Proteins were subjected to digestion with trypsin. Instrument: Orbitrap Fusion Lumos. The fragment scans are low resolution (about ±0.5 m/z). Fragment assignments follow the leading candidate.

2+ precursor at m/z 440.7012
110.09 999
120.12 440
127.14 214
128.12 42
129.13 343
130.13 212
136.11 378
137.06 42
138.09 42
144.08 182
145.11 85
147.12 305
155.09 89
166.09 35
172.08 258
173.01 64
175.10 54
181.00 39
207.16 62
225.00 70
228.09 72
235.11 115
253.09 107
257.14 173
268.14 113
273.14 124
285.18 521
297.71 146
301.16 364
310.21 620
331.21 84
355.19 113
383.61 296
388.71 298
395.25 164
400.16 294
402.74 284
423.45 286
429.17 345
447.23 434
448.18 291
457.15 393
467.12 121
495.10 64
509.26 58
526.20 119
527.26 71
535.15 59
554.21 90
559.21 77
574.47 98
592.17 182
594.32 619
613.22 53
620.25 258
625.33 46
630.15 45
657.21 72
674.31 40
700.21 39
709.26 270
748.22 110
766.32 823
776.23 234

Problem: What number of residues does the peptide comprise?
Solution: Peptide length = 7 residues.

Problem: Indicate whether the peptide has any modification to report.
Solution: None to report.

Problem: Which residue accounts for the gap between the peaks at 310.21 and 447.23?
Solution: With a residue mass of 137.06, histidine (H) matches the gap of 137.02.

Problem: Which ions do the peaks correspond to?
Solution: y(1) 147.12 | y(2) 310.21 | y(3) 447.23 | y(4) 594.32 | y(4)++ 297.71 | y(5) 709.26 | y(5)++ 355.19 | y(6) 766.32 | y(6)++ 383.61 | b(2) 172.08 | y(1)-H2O 129.13 | y(3)-H2O 429.17 | b(2)-NH3 155.09 | b(5)-NH3 554.21 | a(2) 144.08 | Imm-H 110.09 | Imm-F 120.12 | Imm-Y 136.11

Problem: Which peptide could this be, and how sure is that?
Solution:
1) NGDFHYK	near certain, 99%

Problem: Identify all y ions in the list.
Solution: y1, y2, y3, y4, y5 and y6.

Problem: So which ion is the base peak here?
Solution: That peak, m/z 110.09, is Imm-H: the immonium ion of histidine.